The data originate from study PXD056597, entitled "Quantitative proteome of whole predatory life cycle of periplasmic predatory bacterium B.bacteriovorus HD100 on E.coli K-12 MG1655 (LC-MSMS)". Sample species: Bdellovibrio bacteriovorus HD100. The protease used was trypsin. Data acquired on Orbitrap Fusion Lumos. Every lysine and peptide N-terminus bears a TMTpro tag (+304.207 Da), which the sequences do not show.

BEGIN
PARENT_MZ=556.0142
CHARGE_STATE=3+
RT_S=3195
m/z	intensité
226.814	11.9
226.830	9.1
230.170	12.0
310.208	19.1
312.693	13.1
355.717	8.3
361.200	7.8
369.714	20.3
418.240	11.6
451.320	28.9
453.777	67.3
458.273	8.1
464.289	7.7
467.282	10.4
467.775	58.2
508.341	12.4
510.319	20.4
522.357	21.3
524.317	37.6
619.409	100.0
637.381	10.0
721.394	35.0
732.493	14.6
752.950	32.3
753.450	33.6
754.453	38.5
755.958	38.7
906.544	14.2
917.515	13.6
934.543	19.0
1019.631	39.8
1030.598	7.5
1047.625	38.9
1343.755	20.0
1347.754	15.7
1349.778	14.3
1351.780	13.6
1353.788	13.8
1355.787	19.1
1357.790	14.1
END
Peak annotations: 619.409 -> y3 | 467.775 -> b5++ | 1019.631 -> a6 | 1047.625 -> b6 | 524.317 -> b6++ | 721.394 -> b3-NH3 | 451.320 -> y1 | 522.357 -> y2 | 369.714 -> b3++ | 310.208 -> y3++ | 934.543 -> b5 | 732.493 -> y4 | 906.544 -> a5 | 917.515 -> b5-NH3 | 312.693 -> b2++ | 418.240 -> b4++ | 361.200 -> b3-NH3++ | 1030.598 -> b6-NH3
Candidates:
  YRNPVIPAK | high, 99%
Chemical formula: C65[13C]14H130N16[15N]4O18
Monoisotopic mass: 1665.0223 Da
Precursor error: -0.9 ppm
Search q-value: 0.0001
Protein match: Glutamine--fructose-6-phosphate aminotransferase [isomerizing] (glmS, Q6MHW0)
Organism: Bdellovibrio bacteriovorus
Observed mass: 1665.021 Da
Residues whose order the peaks leave open: Y1-R2